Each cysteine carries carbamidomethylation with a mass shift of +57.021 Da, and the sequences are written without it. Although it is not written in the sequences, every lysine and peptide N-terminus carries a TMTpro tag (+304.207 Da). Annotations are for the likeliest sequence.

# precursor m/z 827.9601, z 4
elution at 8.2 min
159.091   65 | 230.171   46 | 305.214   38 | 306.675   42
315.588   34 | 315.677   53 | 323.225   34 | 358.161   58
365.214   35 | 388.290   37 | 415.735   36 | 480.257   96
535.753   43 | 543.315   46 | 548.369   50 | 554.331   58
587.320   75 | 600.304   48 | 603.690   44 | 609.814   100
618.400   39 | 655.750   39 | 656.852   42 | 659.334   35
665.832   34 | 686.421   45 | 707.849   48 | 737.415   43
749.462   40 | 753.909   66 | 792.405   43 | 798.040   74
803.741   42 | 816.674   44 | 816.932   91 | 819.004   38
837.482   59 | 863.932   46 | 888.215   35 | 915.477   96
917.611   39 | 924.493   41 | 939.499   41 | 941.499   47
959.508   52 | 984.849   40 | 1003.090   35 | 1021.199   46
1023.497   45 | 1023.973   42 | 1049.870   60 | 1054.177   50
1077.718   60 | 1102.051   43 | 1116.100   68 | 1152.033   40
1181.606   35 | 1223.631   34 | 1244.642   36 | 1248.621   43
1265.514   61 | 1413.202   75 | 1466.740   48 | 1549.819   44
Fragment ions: whole tag (305.214), b3-18^2 (306.675), b3^2 (315.677), b4^2 (365.214), b6^2 (480.257), b2 (543.315), y2 (548.369), y6^2 (618.400), y8^2 (749.462), b6-18 (941.499), b6 (959.508), y4 (1077.718)
Putative peptide: THSVETPYGSVTFTVYGTPKPK, high, 90%
Mods: only the fixed ones; Formula: C134[13C]21H241N29[15N]6O43; Monoisotopic mass: 3307.8274 Da; Precursor error: -4.9 ppm; Explained intensity: 19%; Backbone bonds with an ion: 8 of 21; Source protein: Protein NDRG2 (NDRG2, Q9UN36); Organism: Homo sapiens; Precursor neutral mass: 3307.811 Da; Order not shown by the fragments: T1-H2, E5-T6, P7-T14, V15-Y16, G17-T18, P19-K20, P21-K22

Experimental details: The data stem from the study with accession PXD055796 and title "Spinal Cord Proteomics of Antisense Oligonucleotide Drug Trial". Organism(s): Homo sapiens. Conditions of this sample: run type: fraction series; material: spinal cord tissue; extract: high-pH reversed-phase peptide fraction; fraction: 25. Protease for the digest: trypsin. The instrument in this experiment was Orbitrap Astral; ions were fragmented by HCD.